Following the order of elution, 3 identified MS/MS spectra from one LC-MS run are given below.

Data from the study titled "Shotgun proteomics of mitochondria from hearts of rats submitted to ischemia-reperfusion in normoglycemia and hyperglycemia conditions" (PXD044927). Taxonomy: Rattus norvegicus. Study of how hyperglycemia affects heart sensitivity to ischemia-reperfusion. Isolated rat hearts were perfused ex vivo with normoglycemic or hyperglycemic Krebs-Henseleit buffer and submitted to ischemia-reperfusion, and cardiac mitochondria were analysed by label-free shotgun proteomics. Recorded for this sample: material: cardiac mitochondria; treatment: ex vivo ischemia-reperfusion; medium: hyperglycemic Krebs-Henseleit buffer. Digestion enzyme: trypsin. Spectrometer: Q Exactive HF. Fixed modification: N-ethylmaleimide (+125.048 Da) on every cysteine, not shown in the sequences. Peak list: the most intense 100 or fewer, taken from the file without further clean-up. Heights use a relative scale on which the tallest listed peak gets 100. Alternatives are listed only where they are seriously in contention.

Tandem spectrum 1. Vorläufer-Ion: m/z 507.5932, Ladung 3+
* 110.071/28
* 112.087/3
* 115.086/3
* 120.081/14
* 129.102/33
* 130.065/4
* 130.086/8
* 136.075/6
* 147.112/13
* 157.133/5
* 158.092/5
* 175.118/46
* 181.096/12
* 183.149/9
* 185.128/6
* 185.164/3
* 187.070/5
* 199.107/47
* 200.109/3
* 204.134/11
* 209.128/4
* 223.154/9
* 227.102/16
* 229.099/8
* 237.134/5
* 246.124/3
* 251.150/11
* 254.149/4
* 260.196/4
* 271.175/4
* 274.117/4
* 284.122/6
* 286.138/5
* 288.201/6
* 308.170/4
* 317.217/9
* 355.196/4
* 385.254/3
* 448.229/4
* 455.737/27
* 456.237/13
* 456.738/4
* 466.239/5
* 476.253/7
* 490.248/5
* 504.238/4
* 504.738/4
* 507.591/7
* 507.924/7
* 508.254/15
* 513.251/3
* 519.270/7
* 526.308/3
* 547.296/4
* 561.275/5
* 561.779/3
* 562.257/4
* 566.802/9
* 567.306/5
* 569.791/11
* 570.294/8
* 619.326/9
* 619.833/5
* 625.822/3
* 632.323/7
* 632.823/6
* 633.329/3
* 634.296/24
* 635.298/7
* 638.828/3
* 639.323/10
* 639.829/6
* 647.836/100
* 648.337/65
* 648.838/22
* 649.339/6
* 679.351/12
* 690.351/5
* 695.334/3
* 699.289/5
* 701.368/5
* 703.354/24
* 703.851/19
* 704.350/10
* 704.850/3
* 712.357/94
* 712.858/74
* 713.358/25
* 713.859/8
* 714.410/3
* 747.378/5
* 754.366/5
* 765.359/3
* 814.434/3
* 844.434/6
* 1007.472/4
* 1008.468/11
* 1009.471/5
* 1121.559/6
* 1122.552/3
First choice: PEGVIDRCTHIR (very high)
Calculated monoisotopic mass: 1519.7565 Da
Share of listed intensity explained: 69%
Assigned peaks:
  110.071 imm. H
  112.087 imm. R-NH3
  158.092 y(1)-NH3
  175.118 y(1)
  187.070 int. EG
  199.107 a(2)
  200.109 a(2) iso1
  223.154 int. HI-CO
  227.102 b(2)
  251.150 int. HI
  271.175 y(2)-NH3
  284.122 b(3)
  286.138 int. EGV
  288.201 y(2)
  455.737 y(6)++
  456.237 y(6)++ iso1
  456.738 y(6)++ iso2
  504.738 y(7)-NH3++
  507.591 p+++
  507.924 p+++ iso1
  513.251 y(7)++
  526.308 y(4)
  561.275 y(8)-NH3++
  561.779 y(8)-NH3++ iso1
  569.791 y(8)++
  570.294 y(8)++ iso1
  619.326 y(9)++
  619.833 y(9)++ iso1
  638.828 y(10)-H2O++
  639.323 y(10)-NH3++
  639.829 y(10)-NH3++ iso1
  647.836 y(10)++
  648.337 y(10)++ iso1
  648.838 y(10)++ iso2
  649.339 y(10)++ iso3
  703.354 y(11)-H2O++
  703.851 y(11)-H2O++ iso1
  704.350 y(11)-H2O++ iso2
  704.850 y(11)-H2O++ iso3
  712.357 y(11)++
  712.858 y(11)++ iso1
  713.358 y(11)++ iso2
  713.859 y(11)++ iso3
  754.366 y(5)
  1008.468 y(7)-NH3
  1009.471 y(7)-NH3 iso1
  1121.559 y(8)-NH3

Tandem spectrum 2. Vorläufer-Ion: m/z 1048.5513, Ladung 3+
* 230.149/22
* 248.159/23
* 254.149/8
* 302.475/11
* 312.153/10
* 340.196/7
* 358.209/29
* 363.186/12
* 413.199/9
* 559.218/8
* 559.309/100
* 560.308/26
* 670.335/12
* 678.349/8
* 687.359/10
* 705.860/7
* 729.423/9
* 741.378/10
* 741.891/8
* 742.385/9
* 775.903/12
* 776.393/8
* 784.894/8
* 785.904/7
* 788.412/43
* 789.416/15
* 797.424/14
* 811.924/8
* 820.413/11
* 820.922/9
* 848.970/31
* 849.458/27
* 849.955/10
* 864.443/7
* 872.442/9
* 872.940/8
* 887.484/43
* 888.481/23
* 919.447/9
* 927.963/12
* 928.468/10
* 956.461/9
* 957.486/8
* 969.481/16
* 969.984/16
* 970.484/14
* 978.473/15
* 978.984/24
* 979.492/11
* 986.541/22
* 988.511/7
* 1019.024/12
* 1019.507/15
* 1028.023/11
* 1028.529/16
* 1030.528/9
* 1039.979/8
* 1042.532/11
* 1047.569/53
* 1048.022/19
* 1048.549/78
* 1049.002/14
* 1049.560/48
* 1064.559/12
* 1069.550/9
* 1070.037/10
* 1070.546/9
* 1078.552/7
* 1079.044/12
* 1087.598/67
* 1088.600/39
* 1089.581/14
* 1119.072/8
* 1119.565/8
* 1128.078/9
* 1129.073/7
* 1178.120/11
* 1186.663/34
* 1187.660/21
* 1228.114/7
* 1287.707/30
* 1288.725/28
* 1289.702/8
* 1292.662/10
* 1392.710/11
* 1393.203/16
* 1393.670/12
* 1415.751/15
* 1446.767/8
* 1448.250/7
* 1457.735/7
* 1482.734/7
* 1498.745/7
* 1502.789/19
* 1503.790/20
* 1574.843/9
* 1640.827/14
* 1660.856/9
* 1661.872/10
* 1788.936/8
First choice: TKQPDRAPGLSTTGASASQTVTVVTQPVDTK with an M+2 precursor (very high)
Calculated monoisotopic mass: 3140.6313 Da
Share of listed intensity explained: 64%
Source protein: Dystrophin (Dmd, P11530)
Assigned peaks:
  230.149 b(2)
  248.159 y(2)
  312.153 int. PVD
  340.196 b(3)-H2O
  358.209 b(3)
  363.186 y(3)
  413.199 int. PVDT
  559.309 y(5)
  560.308 y(5) iso1
  670.335 y(6)-NH3
  687.359 y(6)
  705.860 b(14)++
  741.378 b(15)++
  775.903 b(16)-H2O++
  776.393 b(16)-NH3++
  784.894 b(16)++
  788.412 y(7)
  789.416 y(7) iso1
  797.424 b(7)
  811.924 b(17)-NH3++
  820.413 b(17)++
  820.922 b(17)++ iso1
  887.484 y(8)
  888.481 y(8) iso1
  919.447 b(19)-NH3++
  927.963 b(19)++
  928.468 b(19)++ iso1
  969.481 b(20)-H2O++
  969.984 b(20)-H2O++ iso1
  970.484 b(20)-H2O++ iso2
  978.473 b(20)++
  986.541 y(9)
  1019.024 b(21)-H2O++
  1019.507 b(21)-NH3++
  1028.023 b(21)++
  1028.529 b(21)++ iso1
  1030.528 y(21)-H2O++
  1064.559 b(10)
  1069.550 b(22)-H2O++
  1070.037 b(22)-NH3++
  1070.546 b(22)-NH3++ iso1
  1078.552 b(22)++
  1087.598 y(10)
  1088.600 y(10) iso1
  1119.072 b(23)-H2O++
  1119.565 b(23)-H2O++ iso1
  1128.078 b(23)++
  1186.663 y(11)
  1187.660 y(11) iso1
  1228.114 b(25)++
  1287.707 y(12)
  1392.710 y(28)++
  1393.203 y(28)++ iso1
  1393.670 b(14)-NH3
  1415.751 y(13)
  1448.250 y(29)-NH3++
  1502.789 y(14)
  1503.790 y(14) iso1
  1660.856 y(16)
  1661.872 y(16) iso1
  1788.936 y(18)

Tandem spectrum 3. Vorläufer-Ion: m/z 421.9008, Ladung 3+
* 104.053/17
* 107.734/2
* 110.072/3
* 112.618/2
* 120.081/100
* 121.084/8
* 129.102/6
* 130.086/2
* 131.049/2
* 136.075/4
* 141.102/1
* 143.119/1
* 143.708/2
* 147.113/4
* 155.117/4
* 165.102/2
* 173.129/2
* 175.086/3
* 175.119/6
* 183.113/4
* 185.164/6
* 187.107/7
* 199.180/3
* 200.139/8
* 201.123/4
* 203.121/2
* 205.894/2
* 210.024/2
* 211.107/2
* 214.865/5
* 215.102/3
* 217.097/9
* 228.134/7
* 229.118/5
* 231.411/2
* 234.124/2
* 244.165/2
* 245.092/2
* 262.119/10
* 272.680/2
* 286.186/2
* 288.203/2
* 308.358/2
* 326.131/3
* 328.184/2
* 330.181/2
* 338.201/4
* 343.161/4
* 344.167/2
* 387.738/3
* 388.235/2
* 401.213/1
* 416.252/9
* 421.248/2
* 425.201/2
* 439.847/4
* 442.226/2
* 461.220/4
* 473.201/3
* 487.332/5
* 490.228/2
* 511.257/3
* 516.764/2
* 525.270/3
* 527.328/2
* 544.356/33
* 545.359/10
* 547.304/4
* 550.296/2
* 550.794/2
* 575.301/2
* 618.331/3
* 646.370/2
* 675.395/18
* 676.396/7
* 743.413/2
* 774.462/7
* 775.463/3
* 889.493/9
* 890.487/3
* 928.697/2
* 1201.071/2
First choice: FNLDVMGAIRK (very high)
Calculated monoisotopic mass: 1262.6805 Da
Share of listed intensity explained: 70%
Source protein: Integrin alpha-7 (Itga7, Q63258)
Assigned peaks:
  104.053 imm. M
  120.081 imm. F
  121.084 imm. F iso1
  129.102 y(1)-H2O
  130.086 y(1)-NH3
  147.113 y(1)
  187.107 int. DV-CO
  200.139 y(3)-NH3++
  201.123 int. LD-CO
  215.102 int. DV
  228.134 int. NL
  229.118 int. LD
  234.124 a(2)
  245.092 b(2)-NH3
  262.119 b(2)
  272.680 y(5)++
  286.186 y(2)-NH3
  328.184 int. LDV
  338.201 y(6)++
  343.161 int. NLD
  344.167 int. NLD iso1
  387.738 y(7)++
  388.235 y(7)++ iso1
  442.226 int. NLDV
  473.201 b(4)-NH3
  487.332 y(4)
  490.228 b(4)
  527.328 y(5)-NH3
  544.356 y(5)
  545.359 y(5) iso1
  550.296 b(10)-H2O++
  550.794 b(10)-H2O++ iso1
  675.395 y(6)
  676.396 y(6) iso1
  774.462 y(7)
  775.463 y(7) iso1
  889.493 y(8)